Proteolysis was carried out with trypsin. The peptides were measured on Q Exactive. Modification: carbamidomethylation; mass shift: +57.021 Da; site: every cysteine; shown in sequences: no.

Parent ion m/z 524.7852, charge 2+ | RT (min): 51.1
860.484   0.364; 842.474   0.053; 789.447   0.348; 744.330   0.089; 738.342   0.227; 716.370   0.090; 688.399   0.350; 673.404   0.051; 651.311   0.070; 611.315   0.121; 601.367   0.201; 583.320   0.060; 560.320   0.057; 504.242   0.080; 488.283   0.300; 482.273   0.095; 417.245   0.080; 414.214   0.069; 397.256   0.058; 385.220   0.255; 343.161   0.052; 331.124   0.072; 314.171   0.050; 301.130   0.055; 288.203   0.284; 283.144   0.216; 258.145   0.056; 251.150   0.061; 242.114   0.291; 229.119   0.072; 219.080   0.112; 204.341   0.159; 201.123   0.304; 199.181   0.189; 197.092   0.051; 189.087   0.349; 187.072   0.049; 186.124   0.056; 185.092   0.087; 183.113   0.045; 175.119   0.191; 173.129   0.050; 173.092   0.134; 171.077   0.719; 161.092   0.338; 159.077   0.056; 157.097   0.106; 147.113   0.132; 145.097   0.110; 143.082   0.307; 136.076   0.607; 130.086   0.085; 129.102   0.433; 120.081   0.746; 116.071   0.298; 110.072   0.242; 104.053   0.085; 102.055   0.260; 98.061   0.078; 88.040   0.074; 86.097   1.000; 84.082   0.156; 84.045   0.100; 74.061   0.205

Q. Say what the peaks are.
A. 74.06 -> imm. T | 84.05 -> imm. E-18 | 86.10 -> imm. L/I | 102.06 -> imm. E | 145.10 -> internal TA-28 | 161.09 -> a2 | 171.08 -> b2-18 | 173.09 -> internal TA | 173.13 -> internal SL-28 | 175.12 -> y1 | 183.11 -> internal SL-18 | 189.09 -> b2 | 201.12 -> internal SL | 242.11 -> b3-18 | 288.20 -> y2 | 314.17 -> internal LAE | 343.16 -> b4-18 | 417.25 -> y3 | 488.28 -> y4 | 601.37 -> y5 | 688.40 -> y6 | 789.45 -> y7 | 842.47 -> y8-18 | 860.48 -> y8

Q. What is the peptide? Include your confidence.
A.
#1 STATSLAELR (99%)